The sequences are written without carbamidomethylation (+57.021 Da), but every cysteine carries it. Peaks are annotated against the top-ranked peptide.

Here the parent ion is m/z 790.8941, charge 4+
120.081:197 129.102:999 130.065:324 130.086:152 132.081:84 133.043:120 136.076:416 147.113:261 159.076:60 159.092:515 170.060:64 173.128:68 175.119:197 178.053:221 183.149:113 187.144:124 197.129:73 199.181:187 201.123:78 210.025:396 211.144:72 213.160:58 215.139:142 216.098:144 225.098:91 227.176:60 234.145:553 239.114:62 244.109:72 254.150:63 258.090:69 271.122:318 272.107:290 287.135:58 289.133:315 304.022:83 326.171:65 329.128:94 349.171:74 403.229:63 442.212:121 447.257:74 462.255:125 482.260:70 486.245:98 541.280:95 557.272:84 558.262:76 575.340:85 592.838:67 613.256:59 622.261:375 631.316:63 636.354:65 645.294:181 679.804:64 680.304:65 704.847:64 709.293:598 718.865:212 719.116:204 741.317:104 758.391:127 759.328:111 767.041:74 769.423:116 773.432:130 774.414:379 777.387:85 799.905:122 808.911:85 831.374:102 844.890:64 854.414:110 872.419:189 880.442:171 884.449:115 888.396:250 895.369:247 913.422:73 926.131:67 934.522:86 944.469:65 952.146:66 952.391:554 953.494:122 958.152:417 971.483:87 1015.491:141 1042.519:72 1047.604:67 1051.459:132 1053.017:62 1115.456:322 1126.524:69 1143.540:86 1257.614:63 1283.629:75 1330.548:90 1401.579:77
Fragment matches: 147.11 is y1; 234.15 is y2; 349.17 is y3; 462.26 is y4; 575.34 is y5; 769.42 is y7; 884.45 is y8; 1015.49 is y9; 1143.54 is y10; 844.89 is y15^2; 913.42 is y16^2; 958.15 is y26^3; 718.87 is y26^4; 289.13 is b2; 129.10 is y1-H2O; 130.09 is y1-NH3; 1126.52 is y10-NH3; 271.12 is b2-H2O; 272.11 is b2-NH3; 944.47 is b17-NH3^2; 133.04 is a1; 482.26 is int(PPLSS); 719.12 is y26^4 iso1
Ranking:
* CKPPLSSPILELHSEDTLQMDGHILDSK, probability 0.90
Modified residues: only the fixed ones
Calculated mass: 3159.5580 Da
Explained intensity: 32%
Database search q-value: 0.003
Protein: Leucine carboxyl methyltransferase 1 (LCMT1, Q9UIC8)
Position in protein: 136-163
Protein's organism: Homo sapiens
Probable second peptide in the scan: LTESPCALVASQYGWSGNM(ox)ER, 3+, precursor 791.36. Ions: 175.12 is y1; 215.14 is b2; 622.26 is y5; 709.29 is y6; 872.42 is b8; 895.37 is y7; 952.39 is y8; 971.48 is b9; 1042.52 is b10; 1115.46 is y9; 1257.61 is b12; 1330.55 is y11; 1401.58 is y12

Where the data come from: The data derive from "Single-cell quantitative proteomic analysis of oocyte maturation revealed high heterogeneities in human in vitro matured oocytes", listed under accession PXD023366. Organism of origin: Homo sapiens. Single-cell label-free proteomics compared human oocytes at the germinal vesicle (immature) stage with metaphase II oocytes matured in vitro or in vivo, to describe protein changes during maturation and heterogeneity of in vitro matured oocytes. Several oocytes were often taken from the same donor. Sample details: material: oocyte (single cell); time: metaphase II; treatment: in vivo maturation. Digestion enzyme: trypsin. MS/MS on Q Exactive HF, fragmentation by HCD.